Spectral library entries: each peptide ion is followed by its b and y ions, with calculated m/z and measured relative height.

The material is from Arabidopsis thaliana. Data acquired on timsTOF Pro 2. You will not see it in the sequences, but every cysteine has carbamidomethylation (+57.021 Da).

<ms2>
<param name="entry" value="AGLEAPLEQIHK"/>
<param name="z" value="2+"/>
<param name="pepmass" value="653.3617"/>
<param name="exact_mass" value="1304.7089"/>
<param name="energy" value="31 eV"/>
<data>
<Peak mz="371.193" intensity="20" ann="b4"/>
<Peak mz="397.256" intensity="20" ann="y3"/>
<Peak mz="442.230" intensity="24" ann="b5"/>
<Peak mz="525.314" intensity="39" ann="y4"/>
<Peak mz="654.357" intensity="7" ann="y5"/>
<Peak mz="767.441" intensity="34" ann="y6"/>
<Peak mz="864.494" intensity="100" ann="y7"/>
<Peak mz="909.468" intensity="30" ann="b9"/>
<Peak mz="935.531" intensity="31" ann="y8"/>
<Peak mz="1022.552" intensity="30" ann="b10"/>
<Peak mz="1064.573" intensity="7" ann="y9"/>
<Peak mz="1159.611" intensity="22" ann="b11"/>
<Peak mz="1234.679" intensity="32" ann="y11"/>
</data>
</ms2>

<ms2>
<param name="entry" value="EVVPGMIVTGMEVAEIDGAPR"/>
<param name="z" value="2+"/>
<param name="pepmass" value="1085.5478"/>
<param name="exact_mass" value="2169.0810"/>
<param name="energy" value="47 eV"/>
<data>
<Peak mz="272.172" intensity="44" ann="y2"/>
<Peak mz="400.230" intensity="100" ann="y4"/>
<Peak mz="482.261" intensity="41" ann="b5"/>
<Peak mz="515.257" intensity="94" ann="y5"/>
<Peak mz="613.301" intensity="86" ann="b6"/>
<Peak mz="628.341" intensity="21" ann="y6"/>
<Peak mz="825.454" intensity="46" ann="b8"/>
<Peak mz="828.421" intensity="77" ann="y8"/>
<Peak mz="926.502" intensity="26" ann="b9"/>
<Peak mz="927.489" intensity="77" ann="y9"/>
<Peak mz="1056.532" intensity="45" ann="y10"/>
<Peak mz="1244.594" intensity="70" ann="y12"/>
<Peak mz="1342.675" intensity="40" ann="b13"/>
<Peak mz="1345.642" intensity="50" ann="y13"/>
<Peak mz="1444.710" intensity="56" ann="y14"/>
<Peak mz="1542.754" intensity="54" ann="b15"/>
<Peak mz="1557.794" intensity="65" ann="y15"/>
</data>
</ms2>

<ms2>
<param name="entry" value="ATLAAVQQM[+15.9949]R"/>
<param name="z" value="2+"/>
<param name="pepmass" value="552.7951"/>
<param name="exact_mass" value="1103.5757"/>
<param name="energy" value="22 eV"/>
<data>
<Peak mz="286.176" intensity="98" ann="b3"/>
<Peak mz="428.250" intensity="68" ann="b5"/>
<Peak mz="450.213" intensity="42" ann="y3"/>
<Peak mz="527.319" intensity="41" ann="b6"/>
<Peak mz="578.271" intensity="60" ann="y4"/>
<Peak mz="655.377" intensity="26" ann="b7"/>
<Peak mz="677.340" intensity="40" ann="y5"/>
<Peak mz="748.377" intensity="100" ann="y6"/>
<Peak mz="783.436" intensity="41" ann="b8"/>
<Peak mz="819.414" intensity="65" ann="y7"/>
<Peak mz="930.471" intensity="41" ann="b9"/>
<Peak mz="932.498" intensity="65" ann="y8"/>
</data>
</ms2>

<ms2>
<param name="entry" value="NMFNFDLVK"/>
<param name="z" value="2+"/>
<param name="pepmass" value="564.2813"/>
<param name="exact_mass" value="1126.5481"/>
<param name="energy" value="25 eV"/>
<data>
<Peak mz="393.159" intensity="16" ann="b3"/>
<Peak mz="474.292" intensity="35" ann="y4"/>
<Peak mz="621.361" intensity="43" ann="y5"/>
<Peak mz="735.404" intensity="41" ann="y6"/>
<Peak mz="882.472" intensity="100" ann="y7"/>
<Peak mz="1013.512" intensity="4" ann="y8"/>
</data>
</ms2>

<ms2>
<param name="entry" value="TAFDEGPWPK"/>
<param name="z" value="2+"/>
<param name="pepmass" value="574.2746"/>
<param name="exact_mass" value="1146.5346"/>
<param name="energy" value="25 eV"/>
<data>
<Peak mz="527.298" intensity="88" ann="y4"/>
<Peak mz="584.319" intensity="98" ann="y5"/>
<Peak mz="713.362" intensity="34" ann="y6"/>
<Peak mz="828.389" intensity="52" ann="y7"/>
<Peak mz="975.457" intensity="100" ann="y8"/>
</data>
</ms2>

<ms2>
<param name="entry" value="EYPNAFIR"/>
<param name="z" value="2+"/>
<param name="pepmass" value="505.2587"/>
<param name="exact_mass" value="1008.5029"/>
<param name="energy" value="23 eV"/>
<data>
<Peak mz="288.203" intensity="33" ann="y2"/>
<Peak mz="435.271" intensity="41" ann="y3"/>
<Peak mz="506.309" intensity="62" ann="y4"/>
<Peak mz="620.352" intensity="31" ann="y5"/>
<Peak mz="717.404" intensity="100" ann="y6"/>
</data>
</ms2>

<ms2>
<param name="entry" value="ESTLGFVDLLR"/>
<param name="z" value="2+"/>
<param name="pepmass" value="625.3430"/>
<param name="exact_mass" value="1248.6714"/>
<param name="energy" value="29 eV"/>
<data>
<Peak mz="288.203" intensity="2" ann="y2"/>
<Peak mz="318.130" intensity="13" ann="b3"/>
<Peak mz="401.287" intensity="10" ann="y3"/>
<Peak mz="431.214" intensity="10" ann="b4"/>
<Peak mz="488.235" intensity="10" ann="b5"/>
<Peak mz="516.314" intensity="52" ann="y4"/>
<Peak mz="615.382" intensity="33" ann="y5"/>
<Peak mz="635.304" intensity="5" ann="b6"/>
<Peak mz="734.372" intensity="4" ann="b7"/>
<Peak mz="762.451" intensity="20" ann="y6"/>
<Peak mz="819.472" intensity="100" ann="y7"/>
<Peak mz="849.399" intensity="1" ann="b8"/>
<Peak mz="932.556" intensity="16" ann="y8"/>
<Peak mz="1033.604" intensity="14" ann="y9"/>
<Peak mz="1120.636" intensity="6" ann="y10"/>
</data>
</ms2>

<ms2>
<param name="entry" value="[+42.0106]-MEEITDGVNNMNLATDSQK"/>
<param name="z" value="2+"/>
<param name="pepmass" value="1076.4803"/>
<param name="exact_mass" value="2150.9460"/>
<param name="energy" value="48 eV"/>
<data>
<Peak mz="362.203" intensity="58" ann="y3"/>
<Peak mz="432.144" intensity="73" ann="b3"/>
<Peak mz="477.230" intensity="91" ann="y4"/>
<Peak mz="545.228" intensity="53" ann="b4"/>
<Peak mz="578.278" intensity="71" ann="y5"/>
<Peak mz="646.275" intensity="27" ann="b5"/>
<Peak mz="649.315" intensity="100" ann="y6"/>
<Peak mz="818.324" intensity="51" ann="b7"/>
<Peak mz="876.442" intensity="35" ann="y8"/>
<Peak mz="917.392" intensity="41" ann="b8"/>
<Peak mz="1121.526" intensity="54" ann="y10"/>
<Peak mz="1145.478" intensity="43" ann="b10"/>
<Peak mz="1235.568" intensity="89" ann="y11"/>
<Peak mz="1334.637" intensity="68" ann="y12"/>
<Peak mz="1391.658" intensity="23" ann="y13"/>
<Peak mz="1503.645" intensity="7" ann="b13"/>
<Peak mz="1574.682" intensity="53" ann="b14"/>
</data>
</ms2>